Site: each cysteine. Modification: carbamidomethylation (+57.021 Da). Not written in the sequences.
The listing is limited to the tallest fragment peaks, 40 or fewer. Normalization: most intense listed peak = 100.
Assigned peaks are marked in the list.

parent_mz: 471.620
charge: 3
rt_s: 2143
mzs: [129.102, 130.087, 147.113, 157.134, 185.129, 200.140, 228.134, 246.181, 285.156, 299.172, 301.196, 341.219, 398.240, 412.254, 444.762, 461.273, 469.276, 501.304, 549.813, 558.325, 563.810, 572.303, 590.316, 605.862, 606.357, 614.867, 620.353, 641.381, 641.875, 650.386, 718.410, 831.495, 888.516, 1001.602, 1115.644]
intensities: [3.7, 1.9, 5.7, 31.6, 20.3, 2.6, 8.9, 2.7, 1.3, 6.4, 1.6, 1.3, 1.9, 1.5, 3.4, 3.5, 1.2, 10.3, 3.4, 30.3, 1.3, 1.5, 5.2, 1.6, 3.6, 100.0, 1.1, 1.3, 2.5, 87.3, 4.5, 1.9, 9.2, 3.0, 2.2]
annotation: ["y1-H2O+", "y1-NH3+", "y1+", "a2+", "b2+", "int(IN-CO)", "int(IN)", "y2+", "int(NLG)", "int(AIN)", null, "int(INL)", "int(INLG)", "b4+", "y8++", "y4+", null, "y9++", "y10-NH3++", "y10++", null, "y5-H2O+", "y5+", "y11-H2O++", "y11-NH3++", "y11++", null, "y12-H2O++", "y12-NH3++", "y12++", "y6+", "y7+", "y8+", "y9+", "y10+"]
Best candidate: LAINLGLKESQVK
Probability correct: 0.99
Not ruled out: none
Molecular formula: C63H113N17O19 | Intensity explained: 99% | Cleavages seen: 11 of 12 | Residues the ladder does not order: S10-Q11

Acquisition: Sample conditions: run type: standard. Method used for fragmentation: HCD. These are synthetic peptides, not a digest.